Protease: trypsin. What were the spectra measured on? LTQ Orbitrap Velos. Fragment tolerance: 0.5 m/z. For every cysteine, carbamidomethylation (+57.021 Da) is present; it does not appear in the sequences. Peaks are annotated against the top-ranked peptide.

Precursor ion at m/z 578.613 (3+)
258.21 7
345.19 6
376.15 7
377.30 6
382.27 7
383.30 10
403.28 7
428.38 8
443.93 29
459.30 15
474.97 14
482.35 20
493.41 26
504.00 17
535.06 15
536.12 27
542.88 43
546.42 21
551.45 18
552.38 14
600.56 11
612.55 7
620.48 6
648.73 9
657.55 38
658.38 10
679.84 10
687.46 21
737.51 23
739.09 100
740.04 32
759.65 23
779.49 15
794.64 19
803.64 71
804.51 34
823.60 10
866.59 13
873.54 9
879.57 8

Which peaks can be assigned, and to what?
y7++ at 443.93, y8++ at 493.41, y9++ at 542.88, y10++ at 600.56, y11++ at 657.55, y12++ at 739.09, y13++ at 803.64, y13+++ at 536.12, b3 at 258.21, b5 at 535.06, b13++ at 687.46, b4-H2O at 403.28

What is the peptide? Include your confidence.
GAEYNDVVGKEPNWR
Conf.: very strong

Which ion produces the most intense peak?
The peak at m/z 739.09 is y12++: the last 12 residues (YNDVVGKEPNWR), charge 2+.

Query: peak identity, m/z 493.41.
m/z 493.41 is assigned as y8++, that is, the last 8 residues (VGKEPNWR), charge 2+.

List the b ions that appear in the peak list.
b3, b5 and b13.